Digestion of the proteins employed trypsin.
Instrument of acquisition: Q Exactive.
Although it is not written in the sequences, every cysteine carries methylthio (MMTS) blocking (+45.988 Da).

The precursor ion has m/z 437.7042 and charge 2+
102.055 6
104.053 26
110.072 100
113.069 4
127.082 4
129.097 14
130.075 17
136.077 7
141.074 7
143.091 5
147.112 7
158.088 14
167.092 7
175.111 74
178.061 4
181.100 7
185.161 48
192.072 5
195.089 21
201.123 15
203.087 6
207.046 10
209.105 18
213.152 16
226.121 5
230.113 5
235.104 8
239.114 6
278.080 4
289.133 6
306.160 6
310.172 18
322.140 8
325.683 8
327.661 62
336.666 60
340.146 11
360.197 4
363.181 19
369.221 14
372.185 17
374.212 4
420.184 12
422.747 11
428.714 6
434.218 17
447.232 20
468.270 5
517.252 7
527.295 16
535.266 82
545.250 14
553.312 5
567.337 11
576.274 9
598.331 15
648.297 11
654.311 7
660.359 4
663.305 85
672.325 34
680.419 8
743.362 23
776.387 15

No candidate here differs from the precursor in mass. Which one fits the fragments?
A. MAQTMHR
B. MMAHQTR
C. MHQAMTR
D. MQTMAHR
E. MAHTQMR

Which one? E, MAHTQMR. The b and y ion matches total 5 for A, 2 for B, 2 for C, 2 for D and 9 for E.

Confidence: very strong
Annotation: imm(M) at 104.05, imm(H) at 110.07, b2 at 203.09, int(AH) at 209.11, int(TQ) at 230.11, int(HT) at 239.11, y2-NH3 at 289.13, y2 at 306.16, y5-H2O++ at 327.66, y5++ at 336.67, b3 at 340.15, y6-H2O++ at 363.18, y6++ at 372.19, y3 at 434.22, y4-H2O at 517.25, y4 at 535.27, y5-H2O at 654.31, y5 at 672.33, y6 at 743.36